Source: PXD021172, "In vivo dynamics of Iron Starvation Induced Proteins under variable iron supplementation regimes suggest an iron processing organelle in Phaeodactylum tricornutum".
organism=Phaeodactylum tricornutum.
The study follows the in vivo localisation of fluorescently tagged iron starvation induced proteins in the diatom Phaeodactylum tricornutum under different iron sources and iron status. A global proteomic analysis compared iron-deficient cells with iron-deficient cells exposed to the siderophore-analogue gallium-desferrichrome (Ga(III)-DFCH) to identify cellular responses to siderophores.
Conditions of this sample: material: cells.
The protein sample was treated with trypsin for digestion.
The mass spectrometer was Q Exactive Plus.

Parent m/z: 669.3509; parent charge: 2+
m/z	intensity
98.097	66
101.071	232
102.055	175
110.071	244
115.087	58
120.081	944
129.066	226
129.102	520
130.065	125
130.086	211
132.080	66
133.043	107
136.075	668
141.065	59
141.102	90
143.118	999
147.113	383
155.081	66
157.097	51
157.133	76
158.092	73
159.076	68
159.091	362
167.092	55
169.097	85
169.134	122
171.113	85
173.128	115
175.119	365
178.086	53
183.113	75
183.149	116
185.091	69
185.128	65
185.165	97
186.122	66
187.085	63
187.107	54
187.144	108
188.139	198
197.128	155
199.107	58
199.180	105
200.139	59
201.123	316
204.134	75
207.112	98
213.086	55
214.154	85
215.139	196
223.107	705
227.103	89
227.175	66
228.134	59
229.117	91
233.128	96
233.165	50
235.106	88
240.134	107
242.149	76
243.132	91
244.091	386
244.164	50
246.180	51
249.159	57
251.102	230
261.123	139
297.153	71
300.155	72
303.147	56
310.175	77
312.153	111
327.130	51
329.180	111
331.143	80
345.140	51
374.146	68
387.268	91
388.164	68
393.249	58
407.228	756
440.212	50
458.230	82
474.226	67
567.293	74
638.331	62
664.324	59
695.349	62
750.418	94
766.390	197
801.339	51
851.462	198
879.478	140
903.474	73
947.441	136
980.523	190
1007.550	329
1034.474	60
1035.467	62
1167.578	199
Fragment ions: 175.119 = y(1) +R, 387.268 = y(3) +VI, 750.418 = y(6) +TFD, 851.462 = y(7) +T, 1007.550 = y(9) +GV, 1167.578 = y(10) +C(cam), 171.113 = b(1) +(cam)-L, 331.143 = b(2) +C(cam), 388.164 = b(3) +G, 158.092 = y(1)-NH3, 143.118 = a(1), 303.147 = a(2), 120.081 = F immonium, 133.043 = C(cam) immonium
Call: (cam)-LC(cam)GVTTFDVIR [65%]
Measured neutral mass: 1336.687 Da